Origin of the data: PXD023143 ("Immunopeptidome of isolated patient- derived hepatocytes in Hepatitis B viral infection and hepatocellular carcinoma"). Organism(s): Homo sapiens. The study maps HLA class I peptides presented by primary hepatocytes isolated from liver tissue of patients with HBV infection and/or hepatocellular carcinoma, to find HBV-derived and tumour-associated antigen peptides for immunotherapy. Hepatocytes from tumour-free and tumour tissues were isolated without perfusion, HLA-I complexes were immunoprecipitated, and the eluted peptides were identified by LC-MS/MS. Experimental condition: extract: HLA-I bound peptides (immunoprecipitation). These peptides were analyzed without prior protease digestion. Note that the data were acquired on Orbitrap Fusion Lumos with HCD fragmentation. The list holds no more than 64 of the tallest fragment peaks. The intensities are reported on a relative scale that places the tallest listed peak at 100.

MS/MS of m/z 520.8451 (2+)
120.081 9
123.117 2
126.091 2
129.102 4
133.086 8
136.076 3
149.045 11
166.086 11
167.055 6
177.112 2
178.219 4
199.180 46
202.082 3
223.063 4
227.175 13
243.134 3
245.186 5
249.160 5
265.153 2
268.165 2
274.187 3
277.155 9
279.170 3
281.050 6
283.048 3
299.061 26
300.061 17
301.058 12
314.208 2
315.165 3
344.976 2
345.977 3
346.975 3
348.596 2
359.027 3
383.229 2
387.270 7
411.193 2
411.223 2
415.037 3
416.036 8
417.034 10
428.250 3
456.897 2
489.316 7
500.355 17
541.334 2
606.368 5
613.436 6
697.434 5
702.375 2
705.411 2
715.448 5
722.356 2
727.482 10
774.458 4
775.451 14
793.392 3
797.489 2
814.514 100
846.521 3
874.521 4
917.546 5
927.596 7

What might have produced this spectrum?
LISNILLRV
Confidence: very high

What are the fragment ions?
199.180 a2
202.082 SN internal
227.175 b2
274.187 y2
314.208 b3
315.165 ISN internal
387.270 y3
411.223 b4-NH3
428.250 b4
500.355 y4
541.334 b5
613.436 y5
727.482 y6
797.489 y7-NH3
814.514 y7
927.596 y8

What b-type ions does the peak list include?
b2, b3, b4 and b5.

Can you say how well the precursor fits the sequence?
Computed m/z 520.8450, giving +0.3 ppm error.

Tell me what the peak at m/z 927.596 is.
The ion y8 gives the peak at m/z 927.596; it corresponds to the last 8 residues (ISNILLRV), charge 1+.